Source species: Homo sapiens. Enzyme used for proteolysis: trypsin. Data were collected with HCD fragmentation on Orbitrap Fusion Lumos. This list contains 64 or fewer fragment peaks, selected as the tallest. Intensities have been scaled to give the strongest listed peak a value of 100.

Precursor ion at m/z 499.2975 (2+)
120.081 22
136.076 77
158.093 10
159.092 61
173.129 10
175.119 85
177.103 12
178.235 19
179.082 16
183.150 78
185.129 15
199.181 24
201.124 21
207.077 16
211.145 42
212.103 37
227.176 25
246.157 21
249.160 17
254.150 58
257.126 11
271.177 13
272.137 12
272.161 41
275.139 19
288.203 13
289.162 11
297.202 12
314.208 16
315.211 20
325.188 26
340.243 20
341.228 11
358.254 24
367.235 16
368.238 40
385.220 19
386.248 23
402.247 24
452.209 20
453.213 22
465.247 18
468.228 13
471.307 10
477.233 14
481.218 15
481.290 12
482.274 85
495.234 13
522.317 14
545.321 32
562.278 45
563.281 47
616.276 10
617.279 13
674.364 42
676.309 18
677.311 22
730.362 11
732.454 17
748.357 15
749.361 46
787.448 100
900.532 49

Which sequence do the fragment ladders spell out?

Precursor at m/z 499.2975 and 2+, hence neutral mass 996.580 Da.

y series, read from the C-terminus, starting from water plus a proton (19.018):
y1 175.119: +156.101 = R
y2 246.157: +71.038 = A
y4 545.321: +299.164 = a gap, perhaps L/I + W
y5 674.364: +129.043 = E
y6 787.448: +113.084 = L/I
y7 900.532: +113.084 = L/I
What remains between the final y ion and the whole peptide (MH+)? 97.06 = P

Sequence with mass gaps: PLLE<gap 299.164>AR. Leu and Ile weigh the same, so both are written L.

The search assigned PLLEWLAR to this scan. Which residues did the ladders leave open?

WL accounts for the 299.164 gap (calc. 299.163).
Total: 996.576 Da calculated, 996.580 Da from the precursor.

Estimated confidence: 0.99
Fragment matches: 158.093 y1-NH3, 159.092 imm W, 175.119 y1, 183.150 a2, 211.145 b2, 246.157 y2, 341.228 y3-H2O, 385.220 y6-H2O^2, 545.321 y4, 674.364 y5, 787.448 y6, 900.532 y7